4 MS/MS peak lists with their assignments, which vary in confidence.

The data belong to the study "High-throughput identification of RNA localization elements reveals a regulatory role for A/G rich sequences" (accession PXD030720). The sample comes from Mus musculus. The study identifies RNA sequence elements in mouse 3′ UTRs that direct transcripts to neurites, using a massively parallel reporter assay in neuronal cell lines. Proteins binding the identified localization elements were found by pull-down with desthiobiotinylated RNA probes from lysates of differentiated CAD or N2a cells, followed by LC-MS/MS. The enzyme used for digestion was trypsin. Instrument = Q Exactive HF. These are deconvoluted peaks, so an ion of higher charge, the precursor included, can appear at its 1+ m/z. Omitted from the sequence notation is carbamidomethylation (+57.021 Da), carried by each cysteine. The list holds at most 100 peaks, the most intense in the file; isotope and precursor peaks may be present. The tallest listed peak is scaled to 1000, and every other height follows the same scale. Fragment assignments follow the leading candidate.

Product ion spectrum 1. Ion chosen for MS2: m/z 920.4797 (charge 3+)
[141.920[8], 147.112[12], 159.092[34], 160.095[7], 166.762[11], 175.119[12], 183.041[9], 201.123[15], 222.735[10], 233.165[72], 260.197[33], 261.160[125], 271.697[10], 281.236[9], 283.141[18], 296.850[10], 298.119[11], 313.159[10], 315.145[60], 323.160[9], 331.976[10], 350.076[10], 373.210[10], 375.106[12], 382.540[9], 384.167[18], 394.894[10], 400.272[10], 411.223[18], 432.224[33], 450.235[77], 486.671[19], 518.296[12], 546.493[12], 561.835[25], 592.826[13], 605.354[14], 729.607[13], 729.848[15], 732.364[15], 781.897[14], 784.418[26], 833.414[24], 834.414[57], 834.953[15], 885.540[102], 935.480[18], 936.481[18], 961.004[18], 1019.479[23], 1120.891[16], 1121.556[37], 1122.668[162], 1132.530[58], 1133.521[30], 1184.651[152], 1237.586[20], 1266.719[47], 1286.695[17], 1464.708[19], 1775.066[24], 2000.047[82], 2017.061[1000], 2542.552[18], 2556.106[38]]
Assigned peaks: 147.112 is y1 +K; 260.197 is y2 +L; 885.540 is y9; 1184.651 is y12 +PSD; 592.826 is y12++; 784.418 is y16++; 2017.061 is y21; 2000.047 is y21-NH3; 201.123 is a2; 283.141 is int PGQ; 315.145 is int WQ; 450.235 is int PPGPT; 159.092 is immonium W; 160.095 is immonium W iso1
Possible peptides:
1. EVWQSLPPGPTPGQTPSDPAASLSVLK, probability 0.90
Precursor neutral mass: 2758.417 Da | Order not shown by the fragments: E1-L6, P7-T11, P12-T15, P16-D18, P19-V25

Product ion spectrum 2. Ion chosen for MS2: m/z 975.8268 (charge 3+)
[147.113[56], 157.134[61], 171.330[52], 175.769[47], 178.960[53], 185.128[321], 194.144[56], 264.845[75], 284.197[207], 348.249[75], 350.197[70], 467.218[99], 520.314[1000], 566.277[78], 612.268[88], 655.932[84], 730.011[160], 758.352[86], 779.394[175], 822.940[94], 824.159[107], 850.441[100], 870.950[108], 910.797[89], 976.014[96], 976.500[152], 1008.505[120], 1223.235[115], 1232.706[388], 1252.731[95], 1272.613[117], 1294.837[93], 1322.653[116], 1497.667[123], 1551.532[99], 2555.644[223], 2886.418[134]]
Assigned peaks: 147.113 is y1 +K; 520.314 is y4 +PYI; 779.394 is y7 +GSD; 1008.505 is y9 +TQ; 1497.667 is y13; 185.128 is b2 +AL; 284.197 is b3 +V; 1232.706 is b12; 157.134 is a2
Possible peptides:
1. ALVVTIQEAHGLPVMDDQTQGSDPYIK, probability 0.90
Precursor neutral mass: 2924.459 Da | Order not shown by the fragments: A1-L2, V4-L12, P13-V14, M15-Q18, T19-Q20, G21-D23, P24-I26

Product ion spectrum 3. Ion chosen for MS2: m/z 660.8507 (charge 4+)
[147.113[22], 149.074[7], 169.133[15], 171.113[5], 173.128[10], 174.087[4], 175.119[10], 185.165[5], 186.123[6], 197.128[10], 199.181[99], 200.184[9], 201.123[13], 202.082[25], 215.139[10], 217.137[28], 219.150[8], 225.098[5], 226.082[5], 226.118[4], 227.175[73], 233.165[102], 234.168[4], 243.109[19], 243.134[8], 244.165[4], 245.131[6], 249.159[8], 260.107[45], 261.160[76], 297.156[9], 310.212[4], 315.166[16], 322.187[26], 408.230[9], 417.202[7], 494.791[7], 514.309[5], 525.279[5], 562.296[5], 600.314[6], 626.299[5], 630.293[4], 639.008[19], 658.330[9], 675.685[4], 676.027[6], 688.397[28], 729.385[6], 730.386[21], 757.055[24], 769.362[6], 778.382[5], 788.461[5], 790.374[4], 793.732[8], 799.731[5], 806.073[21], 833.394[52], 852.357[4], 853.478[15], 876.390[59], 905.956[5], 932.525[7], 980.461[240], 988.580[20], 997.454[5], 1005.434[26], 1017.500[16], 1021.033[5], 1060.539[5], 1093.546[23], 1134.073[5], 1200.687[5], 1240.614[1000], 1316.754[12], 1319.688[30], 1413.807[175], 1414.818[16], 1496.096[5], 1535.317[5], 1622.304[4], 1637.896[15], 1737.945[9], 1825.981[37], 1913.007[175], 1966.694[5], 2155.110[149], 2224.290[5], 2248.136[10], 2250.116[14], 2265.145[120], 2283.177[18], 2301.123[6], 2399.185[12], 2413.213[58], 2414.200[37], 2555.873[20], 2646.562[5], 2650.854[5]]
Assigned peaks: 147.113 is y1 +K; 788.461 is y7; 988.580 is y9 +SL; 494.791 is y9++; 1316.754 is y13; 1413.807 is y14 +P; 1637.896 is y16 +SH; 1825.981 is y18 +ST; 1913.007 is y19 +S; 1021.033 is y20++ +Q; 2155.110 is y21 +N; 2283.177 is y22 +Q; 227.175 is b2 +LL; 600.314 is b5 +MQN; 2265.145 is y22-H2O; 199.181 is a2; 226.118 is int PGA; 200.184 is a2 iso1; 1414.818 is y14 iso1
Possible peptides:
1. LLMQNQSSTSHPGASISLSRPSLTK, probability 0.90
Precursor neutral mass: 2639.374 Da | Order not shown by the fragments: S8-T9, S10-H11, G13-I16, S17-L18, S19-T24

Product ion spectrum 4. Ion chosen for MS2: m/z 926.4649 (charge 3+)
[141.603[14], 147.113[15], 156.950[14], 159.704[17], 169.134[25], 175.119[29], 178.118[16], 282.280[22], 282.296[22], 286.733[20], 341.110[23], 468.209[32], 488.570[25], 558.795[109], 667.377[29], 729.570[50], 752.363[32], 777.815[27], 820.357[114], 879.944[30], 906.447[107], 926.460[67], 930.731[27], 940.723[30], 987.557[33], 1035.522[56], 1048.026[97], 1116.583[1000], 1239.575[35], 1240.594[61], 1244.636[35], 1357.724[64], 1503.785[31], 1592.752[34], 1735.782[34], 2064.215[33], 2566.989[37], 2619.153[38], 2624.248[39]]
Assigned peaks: 175.119 is y1 +R; 906.447 is y8; 1116.583 is y10 +PL; 558.795 is y10++; 1244.636 is y11 +Q; 1357.724 is y12 +L; 468.209 is b4-NH3; 1239.575 is b12-H2O; 926.460 is p+++
Possible peptides:
1. QVQEVGLDGTETYLQPLSMSQNLAR, probability 0.60
Precursor neutral mass: 2776.373 Da